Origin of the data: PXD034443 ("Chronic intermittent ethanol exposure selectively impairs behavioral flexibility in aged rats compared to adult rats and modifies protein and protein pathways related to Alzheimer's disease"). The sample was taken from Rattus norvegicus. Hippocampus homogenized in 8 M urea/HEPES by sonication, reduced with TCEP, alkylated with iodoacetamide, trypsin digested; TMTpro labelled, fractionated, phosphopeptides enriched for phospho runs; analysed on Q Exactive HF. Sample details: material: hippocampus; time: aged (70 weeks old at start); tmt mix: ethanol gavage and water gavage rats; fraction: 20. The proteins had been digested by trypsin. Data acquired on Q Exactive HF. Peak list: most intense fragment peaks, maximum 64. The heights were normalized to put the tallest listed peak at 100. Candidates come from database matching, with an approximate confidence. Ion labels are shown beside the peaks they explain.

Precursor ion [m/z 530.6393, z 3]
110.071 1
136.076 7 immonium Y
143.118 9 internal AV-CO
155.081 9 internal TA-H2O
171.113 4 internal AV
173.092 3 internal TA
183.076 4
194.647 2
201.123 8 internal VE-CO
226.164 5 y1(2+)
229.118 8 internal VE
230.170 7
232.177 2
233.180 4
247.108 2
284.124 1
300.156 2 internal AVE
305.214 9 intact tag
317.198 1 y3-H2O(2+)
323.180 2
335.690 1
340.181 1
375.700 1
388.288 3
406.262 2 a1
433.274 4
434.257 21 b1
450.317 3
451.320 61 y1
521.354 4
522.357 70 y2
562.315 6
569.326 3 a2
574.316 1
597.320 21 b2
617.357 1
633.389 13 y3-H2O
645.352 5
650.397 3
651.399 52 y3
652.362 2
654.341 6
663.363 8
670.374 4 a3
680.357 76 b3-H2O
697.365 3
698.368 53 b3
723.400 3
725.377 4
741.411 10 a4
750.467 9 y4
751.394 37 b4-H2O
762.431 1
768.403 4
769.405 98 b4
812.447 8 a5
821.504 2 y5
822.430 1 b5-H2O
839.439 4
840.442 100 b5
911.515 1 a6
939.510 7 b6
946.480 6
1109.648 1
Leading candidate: (+304.21)-EYTAAVEAK(+304.21)
Certainty: 99%
Alternatives: none
Calculated monoisotopic mass: 1588.8958 Da
Intensity explained: 88%
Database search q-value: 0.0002
Protein: Prohibitin-2 (Phb2, Q5XIH7)
Location: 192-200